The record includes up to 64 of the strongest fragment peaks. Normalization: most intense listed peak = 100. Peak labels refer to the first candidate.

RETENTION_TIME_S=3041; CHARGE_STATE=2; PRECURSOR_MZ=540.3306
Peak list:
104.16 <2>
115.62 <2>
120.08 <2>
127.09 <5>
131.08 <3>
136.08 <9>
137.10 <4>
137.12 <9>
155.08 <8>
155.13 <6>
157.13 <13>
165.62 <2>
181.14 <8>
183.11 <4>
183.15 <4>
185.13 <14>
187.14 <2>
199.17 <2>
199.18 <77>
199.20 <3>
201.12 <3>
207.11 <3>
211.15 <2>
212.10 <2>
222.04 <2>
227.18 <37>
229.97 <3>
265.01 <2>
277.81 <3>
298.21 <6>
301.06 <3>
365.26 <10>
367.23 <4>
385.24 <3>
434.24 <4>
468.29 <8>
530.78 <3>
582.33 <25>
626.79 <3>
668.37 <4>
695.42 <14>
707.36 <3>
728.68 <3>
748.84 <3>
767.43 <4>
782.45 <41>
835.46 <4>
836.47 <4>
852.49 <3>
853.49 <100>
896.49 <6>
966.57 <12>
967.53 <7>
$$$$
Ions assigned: 181.14 = y1 +R(+6), 468.29 = y4 +STV, 582.33 = y5 +N, 695.42 = y6 +I, 782.45 = y7 +S, 853.49 = y8 +A, 966.57 = y9 +L, 227.18 = b2 +LL, 298.21 = b3 +A, 385.24 = b4 +S, 367.23 = b4-H2O, 199.18 = a2, 157.13 = internal-LA-CO, 183.11 = internal-SI-H2O, 185.13 = internal-LA, 201.12 = internal-SI
Leading candidate: LLASINSTVR(+6), probability 99%
Formula: C40[13C]6H84N14O15 | Mass error: +2.3 ppm | Matched intensity: 72% | Source protein: DNA damage-binding protein 1 (DDB1, Q16531) | Location: 880-889 | Taxon: Homo sapiens | Observed mass: 1078.647 Da | Order not fixed by the main ion series: S7-V9

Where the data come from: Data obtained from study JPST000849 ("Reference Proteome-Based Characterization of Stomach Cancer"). The sample comes from Homo sapiens. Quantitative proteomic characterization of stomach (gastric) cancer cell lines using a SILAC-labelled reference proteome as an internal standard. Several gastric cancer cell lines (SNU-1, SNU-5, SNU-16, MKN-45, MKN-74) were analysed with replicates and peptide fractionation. Sample conditions: strain: MKN-74; material: cells; health: stomach cancer; fraction: fraction 7. The protease here was trypsin. Spectra from Q Exactive, fragmentation method HCD.